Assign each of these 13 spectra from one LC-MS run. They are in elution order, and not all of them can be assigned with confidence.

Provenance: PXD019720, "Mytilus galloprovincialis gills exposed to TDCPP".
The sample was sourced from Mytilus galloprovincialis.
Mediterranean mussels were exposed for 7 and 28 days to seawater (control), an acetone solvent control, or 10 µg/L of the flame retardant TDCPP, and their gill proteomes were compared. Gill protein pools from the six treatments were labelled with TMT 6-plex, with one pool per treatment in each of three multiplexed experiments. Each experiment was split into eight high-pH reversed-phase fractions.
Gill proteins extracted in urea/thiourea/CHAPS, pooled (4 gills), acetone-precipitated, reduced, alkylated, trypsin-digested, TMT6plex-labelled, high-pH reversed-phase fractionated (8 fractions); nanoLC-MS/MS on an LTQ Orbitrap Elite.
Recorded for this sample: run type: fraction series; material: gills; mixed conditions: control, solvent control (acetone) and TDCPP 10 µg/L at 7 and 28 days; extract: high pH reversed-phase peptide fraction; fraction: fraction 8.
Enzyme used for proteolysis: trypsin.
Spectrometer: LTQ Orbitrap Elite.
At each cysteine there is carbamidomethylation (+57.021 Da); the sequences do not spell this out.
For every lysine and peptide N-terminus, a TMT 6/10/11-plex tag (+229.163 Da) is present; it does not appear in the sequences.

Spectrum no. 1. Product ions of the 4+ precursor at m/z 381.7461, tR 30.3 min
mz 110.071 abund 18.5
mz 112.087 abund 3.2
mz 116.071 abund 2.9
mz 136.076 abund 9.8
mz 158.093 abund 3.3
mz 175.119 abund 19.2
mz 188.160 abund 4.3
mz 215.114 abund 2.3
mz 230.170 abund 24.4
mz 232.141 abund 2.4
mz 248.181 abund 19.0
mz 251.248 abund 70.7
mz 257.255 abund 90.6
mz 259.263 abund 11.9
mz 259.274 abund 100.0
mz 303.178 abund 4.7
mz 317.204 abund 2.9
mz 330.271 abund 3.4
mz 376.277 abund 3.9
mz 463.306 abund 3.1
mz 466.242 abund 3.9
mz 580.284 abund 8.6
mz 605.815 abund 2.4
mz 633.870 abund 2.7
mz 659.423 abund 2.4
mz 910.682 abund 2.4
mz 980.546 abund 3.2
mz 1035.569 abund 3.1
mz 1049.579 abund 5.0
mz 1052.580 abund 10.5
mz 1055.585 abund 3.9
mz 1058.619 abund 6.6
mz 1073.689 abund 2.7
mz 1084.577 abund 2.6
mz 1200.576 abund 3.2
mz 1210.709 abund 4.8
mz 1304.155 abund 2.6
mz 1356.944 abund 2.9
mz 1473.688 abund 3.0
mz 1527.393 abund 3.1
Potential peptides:
1) KKNYAGR: 90%
PTMs: only the fixed ones
Molecular formula: C60[13C]12H121N16[15N]3O16
Explained peaks: {"112.087": "immonium R-17", "136.076": "immonium Y", "158.093": "y1-17", "175.119": "y1", "215.114": "y2-17", "230.170": "cleaved tag", "232.141": "y2", "303.178": "y3", "466.242": "y4", "580.284": "y5"}

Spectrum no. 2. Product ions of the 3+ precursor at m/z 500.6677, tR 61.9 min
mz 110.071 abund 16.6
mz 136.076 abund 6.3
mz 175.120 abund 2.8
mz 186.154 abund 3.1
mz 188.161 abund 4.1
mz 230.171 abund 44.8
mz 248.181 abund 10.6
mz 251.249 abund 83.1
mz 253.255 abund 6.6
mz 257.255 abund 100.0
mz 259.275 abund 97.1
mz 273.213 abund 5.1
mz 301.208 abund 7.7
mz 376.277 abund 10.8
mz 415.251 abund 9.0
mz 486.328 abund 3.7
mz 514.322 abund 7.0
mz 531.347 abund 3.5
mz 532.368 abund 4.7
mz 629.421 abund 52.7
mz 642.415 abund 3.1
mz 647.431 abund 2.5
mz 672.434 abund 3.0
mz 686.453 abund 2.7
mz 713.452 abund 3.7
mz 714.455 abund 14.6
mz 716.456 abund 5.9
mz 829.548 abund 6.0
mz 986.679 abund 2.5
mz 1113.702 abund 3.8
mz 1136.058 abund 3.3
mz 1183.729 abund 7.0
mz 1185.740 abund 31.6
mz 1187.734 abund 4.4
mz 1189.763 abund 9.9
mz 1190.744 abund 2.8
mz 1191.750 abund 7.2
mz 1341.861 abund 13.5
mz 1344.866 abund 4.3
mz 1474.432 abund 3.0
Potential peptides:
1) ANVKPGVK: 95%
PTMs: only the fixed ones
Molecular formula: C60[13C]12H125N14[15N]3O16
Explained peaks: {"230.171": "cleaved tag", "273.213": "a1", "301.208": "b1", "376.277": "y1", "415.251": "b2", "486.328": "a3", "514.322": "b3", "532.368": "y3", "629.421": "y4", "986.679": "y5"}

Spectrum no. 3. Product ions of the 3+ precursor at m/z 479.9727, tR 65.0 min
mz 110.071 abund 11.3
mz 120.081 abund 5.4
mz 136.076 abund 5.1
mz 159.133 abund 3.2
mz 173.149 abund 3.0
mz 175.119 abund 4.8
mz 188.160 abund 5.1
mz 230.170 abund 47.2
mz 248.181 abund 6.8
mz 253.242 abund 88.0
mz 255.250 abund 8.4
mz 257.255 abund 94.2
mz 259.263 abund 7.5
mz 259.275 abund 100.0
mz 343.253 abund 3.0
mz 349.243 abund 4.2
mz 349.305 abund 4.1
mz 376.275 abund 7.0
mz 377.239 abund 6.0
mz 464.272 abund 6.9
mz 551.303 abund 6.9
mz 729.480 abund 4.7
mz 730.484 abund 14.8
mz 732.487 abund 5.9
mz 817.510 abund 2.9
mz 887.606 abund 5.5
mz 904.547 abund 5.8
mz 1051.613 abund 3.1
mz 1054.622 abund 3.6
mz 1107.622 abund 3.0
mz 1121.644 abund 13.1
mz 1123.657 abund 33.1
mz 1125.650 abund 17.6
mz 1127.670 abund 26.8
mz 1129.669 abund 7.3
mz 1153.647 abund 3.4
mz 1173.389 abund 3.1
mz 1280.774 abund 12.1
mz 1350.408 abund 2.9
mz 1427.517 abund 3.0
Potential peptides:
1) FSSPGKK: 45%
Explained peaks: {"120.081": "immonium F", "230.170": "cleaved tag", "349.243": "a1", "376.275": "y1", "377.239": "b1", "464.272": "b2", "551.303": "b3", "887.606": "y4"}

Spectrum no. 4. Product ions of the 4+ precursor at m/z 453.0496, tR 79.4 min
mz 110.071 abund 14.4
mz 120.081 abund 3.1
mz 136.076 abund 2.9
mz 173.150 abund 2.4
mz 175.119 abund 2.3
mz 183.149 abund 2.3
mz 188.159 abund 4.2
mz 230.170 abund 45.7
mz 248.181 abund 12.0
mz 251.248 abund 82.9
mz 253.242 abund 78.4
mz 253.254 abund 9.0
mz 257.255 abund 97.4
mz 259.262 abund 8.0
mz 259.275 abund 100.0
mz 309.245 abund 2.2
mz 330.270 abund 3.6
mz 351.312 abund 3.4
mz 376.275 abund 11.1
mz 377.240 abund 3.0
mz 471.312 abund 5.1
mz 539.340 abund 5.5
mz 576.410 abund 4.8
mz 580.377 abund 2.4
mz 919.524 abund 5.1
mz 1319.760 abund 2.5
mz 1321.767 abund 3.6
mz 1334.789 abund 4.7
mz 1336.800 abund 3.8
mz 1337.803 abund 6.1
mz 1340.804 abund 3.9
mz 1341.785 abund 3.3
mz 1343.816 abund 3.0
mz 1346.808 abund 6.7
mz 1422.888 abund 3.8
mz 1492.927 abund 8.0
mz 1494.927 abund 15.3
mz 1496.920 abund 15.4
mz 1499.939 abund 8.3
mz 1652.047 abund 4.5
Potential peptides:
1) FKNLDKK: 30%
Explained peaks: {"120.081": "immonium F", "230.170": "cleaved tag", "376.275": "y1", "377.240": "b1"}

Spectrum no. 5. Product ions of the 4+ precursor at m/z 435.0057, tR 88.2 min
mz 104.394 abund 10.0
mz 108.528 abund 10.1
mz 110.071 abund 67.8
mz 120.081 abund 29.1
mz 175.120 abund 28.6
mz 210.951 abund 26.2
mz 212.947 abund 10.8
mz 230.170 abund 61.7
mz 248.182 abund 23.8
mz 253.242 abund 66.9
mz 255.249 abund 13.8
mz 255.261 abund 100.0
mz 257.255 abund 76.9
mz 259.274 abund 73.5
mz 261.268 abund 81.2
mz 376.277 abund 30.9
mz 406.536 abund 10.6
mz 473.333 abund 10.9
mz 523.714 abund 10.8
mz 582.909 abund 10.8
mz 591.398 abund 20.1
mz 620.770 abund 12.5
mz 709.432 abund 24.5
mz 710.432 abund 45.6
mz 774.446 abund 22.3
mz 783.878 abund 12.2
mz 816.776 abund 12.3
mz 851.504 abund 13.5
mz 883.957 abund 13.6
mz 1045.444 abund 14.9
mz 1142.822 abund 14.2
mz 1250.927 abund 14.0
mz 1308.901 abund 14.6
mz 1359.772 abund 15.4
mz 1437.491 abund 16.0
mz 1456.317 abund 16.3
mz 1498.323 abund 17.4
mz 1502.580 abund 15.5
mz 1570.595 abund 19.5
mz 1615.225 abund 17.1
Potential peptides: unknown

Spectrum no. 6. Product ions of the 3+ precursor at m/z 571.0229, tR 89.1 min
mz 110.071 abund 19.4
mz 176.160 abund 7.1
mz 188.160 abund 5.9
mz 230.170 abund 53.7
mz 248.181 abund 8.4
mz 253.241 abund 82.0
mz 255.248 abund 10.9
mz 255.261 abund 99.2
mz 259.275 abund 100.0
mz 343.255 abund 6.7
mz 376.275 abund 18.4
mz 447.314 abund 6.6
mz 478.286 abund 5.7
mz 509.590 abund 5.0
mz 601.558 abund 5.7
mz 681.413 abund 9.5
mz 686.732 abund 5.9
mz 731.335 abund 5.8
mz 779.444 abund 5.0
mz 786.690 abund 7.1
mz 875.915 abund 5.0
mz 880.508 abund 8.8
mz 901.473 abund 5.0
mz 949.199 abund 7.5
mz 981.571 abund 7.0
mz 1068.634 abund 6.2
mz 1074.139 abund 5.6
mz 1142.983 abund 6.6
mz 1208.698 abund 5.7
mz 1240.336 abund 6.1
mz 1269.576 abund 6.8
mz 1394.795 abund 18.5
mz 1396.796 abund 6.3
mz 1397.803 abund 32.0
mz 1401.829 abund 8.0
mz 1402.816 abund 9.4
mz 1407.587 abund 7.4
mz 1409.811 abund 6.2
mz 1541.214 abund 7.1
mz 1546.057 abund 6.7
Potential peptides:
1) IMKAQAYAK: 85%
PTMs: only the fixed ones
Molecular formula: C70[13C]12H138N15[15N]3O18S
Explained peaks: {"230.170": "cleaved tag", "343.255": "b1", "376.275": "y1", "447.314": "y2", "681.413": "y4", "880.508": "y6"}

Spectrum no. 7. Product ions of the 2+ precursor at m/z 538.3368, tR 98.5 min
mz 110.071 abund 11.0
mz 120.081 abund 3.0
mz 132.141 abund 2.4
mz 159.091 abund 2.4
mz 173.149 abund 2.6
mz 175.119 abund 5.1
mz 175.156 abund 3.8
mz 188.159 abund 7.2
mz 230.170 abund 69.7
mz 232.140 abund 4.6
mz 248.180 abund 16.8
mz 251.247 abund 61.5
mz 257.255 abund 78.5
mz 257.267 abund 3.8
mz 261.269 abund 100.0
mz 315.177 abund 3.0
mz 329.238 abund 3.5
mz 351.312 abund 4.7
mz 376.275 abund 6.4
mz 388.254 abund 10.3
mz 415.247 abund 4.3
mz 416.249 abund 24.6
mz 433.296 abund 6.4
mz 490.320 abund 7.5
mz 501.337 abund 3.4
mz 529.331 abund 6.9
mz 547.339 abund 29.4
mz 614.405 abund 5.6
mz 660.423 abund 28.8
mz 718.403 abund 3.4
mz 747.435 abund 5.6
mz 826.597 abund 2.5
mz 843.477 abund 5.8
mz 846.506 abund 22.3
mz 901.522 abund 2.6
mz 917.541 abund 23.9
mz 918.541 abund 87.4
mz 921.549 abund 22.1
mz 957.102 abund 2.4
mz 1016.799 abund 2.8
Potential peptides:
1) VTLALSSR: 45%
Explained peaks: {"175.119": "y1", "230.170": "cleaved tag", "329.238": "b1", "529.331": "precursor-18^2", "614.405": "b4", "747.435": "y7"}

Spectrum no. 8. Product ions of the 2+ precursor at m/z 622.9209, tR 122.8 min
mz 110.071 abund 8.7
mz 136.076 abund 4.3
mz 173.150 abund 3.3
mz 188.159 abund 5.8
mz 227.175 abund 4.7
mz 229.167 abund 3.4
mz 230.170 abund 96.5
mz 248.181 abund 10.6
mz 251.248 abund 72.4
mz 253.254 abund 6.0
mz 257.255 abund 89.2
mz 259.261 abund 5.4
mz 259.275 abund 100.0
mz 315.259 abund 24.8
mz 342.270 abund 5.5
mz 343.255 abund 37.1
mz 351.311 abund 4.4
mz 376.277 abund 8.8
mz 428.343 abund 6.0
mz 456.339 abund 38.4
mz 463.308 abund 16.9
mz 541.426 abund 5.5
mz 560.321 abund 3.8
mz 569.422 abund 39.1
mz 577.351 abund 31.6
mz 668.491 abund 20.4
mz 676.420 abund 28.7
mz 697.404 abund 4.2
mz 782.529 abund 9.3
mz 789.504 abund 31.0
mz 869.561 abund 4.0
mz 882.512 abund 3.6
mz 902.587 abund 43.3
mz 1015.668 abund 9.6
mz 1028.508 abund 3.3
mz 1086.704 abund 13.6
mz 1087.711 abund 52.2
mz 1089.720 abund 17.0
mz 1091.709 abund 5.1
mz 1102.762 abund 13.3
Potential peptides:
1) ILLVNSK: 95%
PTMs: only the fixed ones
Molecular formula: C52[13C]8H107N11[15N]2O14
Explained peaks: {"230.170": "cleaved tag", "315.259": "a1", "343.255": "b1", "376.277": "y1", "428.343": "a2", "456.339": "b2", "463.308": "y2", "541.426": "a3", "560.321": "y3-17", "569.422": "b3", "577.351": "y3", "668.491": "b4", "676.420": "y4", "782.529": "b5", "789.504": "y5", "869.561": "b6", "902.587": "y6"}

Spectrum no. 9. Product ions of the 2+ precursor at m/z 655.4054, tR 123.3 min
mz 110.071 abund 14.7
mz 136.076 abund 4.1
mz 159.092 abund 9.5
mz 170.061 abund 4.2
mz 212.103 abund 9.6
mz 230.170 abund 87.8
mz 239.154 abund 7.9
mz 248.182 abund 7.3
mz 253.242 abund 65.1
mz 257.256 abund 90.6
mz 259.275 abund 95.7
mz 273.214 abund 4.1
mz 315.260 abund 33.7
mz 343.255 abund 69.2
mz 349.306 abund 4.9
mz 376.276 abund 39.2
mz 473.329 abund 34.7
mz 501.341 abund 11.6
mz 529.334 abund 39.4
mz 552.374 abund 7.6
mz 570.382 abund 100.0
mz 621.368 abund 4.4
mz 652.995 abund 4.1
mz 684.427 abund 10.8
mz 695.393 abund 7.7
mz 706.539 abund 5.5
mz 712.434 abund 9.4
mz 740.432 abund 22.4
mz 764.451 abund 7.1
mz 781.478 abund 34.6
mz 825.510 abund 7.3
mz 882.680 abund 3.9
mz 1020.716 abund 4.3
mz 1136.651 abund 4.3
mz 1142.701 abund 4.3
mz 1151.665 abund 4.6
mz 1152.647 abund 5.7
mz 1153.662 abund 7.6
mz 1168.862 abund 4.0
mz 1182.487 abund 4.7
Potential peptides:
1) LWPNPPK: 98%
PTMs: only the fixed ones
Molecular formula: C58[13C]8H102N12[15N]2O13
Explained peaks: {"159.092": "immonium W", "212.103": "int(PN)", "230.170": "cleaved tag", "315.260": "a1", "343.255": "b1", "376.276": "y1", "473.329": "y2", "501.341": "a2", "529.334": "b2", "552.374": "y3-18", "570.382": "y3", "684.427": "y4", "712.434": "a4", "740.432": "b4", "764.451": "y5-17", "781.478": "y5"}

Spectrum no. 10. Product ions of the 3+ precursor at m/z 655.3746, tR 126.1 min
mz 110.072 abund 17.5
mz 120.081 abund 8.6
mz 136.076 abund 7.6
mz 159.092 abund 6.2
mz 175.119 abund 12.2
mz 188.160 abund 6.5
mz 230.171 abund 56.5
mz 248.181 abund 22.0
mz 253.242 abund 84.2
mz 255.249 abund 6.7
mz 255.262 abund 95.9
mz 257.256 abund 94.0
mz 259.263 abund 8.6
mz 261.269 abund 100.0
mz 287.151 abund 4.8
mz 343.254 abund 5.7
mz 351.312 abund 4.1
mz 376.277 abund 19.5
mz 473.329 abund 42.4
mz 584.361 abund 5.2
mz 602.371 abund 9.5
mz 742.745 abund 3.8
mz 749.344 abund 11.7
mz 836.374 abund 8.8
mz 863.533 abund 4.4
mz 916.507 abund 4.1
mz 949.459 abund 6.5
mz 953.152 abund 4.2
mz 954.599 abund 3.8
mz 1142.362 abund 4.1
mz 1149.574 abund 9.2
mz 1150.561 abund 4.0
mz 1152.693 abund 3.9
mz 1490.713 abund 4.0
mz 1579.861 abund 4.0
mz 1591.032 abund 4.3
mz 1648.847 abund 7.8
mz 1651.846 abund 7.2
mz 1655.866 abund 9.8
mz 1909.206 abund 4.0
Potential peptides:
1) LKDSILSPSCMVR: 90%
PTMs: only the fixed ones
Molecular formula: C79[13C]8H152N20[15N]2O24S2
Explained peaks: {"175.119": "y1", "230.171": "cleaved tag", "343.254": "b1", "749.344": "y6", "836.374": "y7", "949.459": "y8", "1149.574": "y10"}

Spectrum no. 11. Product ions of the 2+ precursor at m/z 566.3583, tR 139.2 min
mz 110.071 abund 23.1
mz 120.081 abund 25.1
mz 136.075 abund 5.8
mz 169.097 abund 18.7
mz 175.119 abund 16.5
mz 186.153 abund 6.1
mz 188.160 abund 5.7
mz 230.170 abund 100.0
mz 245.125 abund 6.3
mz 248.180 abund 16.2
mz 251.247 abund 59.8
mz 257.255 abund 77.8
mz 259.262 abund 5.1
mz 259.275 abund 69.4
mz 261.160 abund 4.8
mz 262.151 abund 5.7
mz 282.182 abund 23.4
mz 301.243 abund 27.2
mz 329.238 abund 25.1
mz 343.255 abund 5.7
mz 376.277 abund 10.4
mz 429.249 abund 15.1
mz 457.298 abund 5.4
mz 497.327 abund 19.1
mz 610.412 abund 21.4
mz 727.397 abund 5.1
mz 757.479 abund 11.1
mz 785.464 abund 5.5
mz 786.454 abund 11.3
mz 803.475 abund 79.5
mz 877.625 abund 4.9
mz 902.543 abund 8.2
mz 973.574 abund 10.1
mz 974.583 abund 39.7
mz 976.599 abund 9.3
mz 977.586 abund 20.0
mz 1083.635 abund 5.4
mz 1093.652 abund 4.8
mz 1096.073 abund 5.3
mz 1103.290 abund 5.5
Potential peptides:
1) VPAIFISR: 95%
PTMs: only the fixed ones
Molecular formula: C51[13C]4H91N12[15N]O12
Explained peaks: {"120.081": "immonium F", "175.119": "y1", "230.170": "cleaved tag", "245.125": "y2-17", "262.151": "y2", "282.182": "int(PAI)", "301.243": "a1", "329.238": "b1", "429.249": "int(PAIF)", "497.327": "b3", "610.412": "b4", "757.479": "b5", "785.464": "y7-18", "786.454": "y7-17", "803.475": "y7"}

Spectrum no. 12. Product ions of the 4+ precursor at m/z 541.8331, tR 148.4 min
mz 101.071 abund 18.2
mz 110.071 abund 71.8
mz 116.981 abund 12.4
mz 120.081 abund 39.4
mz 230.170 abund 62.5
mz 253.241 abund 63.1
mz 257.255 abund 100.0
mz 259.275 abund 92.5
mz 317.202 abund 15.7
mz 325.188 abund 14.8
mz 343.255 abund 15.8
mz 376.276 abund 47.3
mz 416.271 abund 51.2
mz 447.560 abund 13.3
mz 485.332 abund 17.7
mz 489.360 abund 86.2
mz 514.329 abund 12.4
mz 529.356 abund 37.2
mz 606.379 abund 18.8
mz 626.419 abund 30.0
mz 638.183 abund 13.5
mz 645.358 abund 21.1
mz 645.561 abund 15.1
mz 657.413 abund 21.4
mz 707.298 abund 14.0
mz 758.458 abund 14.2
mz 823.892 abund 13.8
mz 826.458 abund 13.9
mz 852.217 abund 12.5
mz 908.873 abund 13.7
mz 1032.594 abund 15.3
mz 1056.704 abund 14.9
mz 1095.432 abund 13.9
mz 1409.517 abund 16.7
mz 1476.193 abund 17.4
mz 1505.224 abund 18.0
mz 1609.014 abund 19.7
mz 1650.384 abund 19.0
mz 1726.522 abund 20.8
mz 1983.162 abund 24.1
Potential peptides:
1) SVLQTFKEFHLK: 99%
PTMs: only the fixed ones
Molecular formula: C94[13C]12H169N20[15N]3O24
Explained peaks: {"101.071": "immonium Q", "110.071": "immonium H", "120.081": "immonium F", "230.170": "cleaved tag", "317.202": "b1", "376.276": "y1", "416.271": "b2", "489.360": "y2", "529.356": "b3", "606.379": "int(TFK)", "626.419": "y3", "657.413": "b4", "758.458": "b5"}

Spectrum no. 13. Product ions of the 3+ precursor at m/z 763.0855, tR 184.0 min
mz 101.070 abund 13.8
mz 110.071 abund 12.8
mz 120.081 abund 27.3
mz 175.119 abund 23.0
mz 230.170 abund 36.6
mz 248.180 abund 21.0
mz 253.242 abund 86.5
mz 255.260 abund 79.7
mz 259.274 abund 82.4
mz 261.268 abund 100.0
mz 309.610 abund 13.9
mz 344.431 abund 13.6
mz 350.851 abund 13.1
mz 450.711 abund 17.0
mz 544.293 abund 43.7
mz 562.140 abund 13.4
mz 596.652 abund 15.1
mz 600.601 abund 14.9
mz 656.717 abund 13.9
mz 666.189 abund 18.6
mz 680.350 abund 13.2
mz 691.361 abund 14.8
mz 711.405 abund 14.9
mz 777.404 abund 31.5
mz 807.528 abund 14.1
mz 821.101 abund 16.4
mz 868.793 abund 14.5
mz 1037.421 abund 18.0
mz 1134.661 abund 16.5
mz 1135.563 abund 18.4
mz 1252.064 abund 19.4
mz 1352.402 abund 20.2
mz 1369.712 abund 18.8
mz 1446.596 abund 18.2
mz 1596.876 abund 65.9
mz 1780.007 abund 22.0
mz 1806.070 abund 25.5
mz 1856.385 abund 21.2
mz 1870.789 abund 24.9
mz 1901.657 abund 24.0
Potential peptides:
1) GQEFPFAFKPFGFGPR: 90%
PTMs: only the fixed ones
Molecular formula: C107[13C]8H161N23[15N]2O24
Explained peaks: {"101.070": "immonium Q", "120.081": "immonium F", "175.119": "y1", "230.170": "cleaved tag", "544.293": "b3", "680.350": "y6", "691.361": "b4", "777.404": "y7", "1134.661": "y8", "1596.876": "y12"}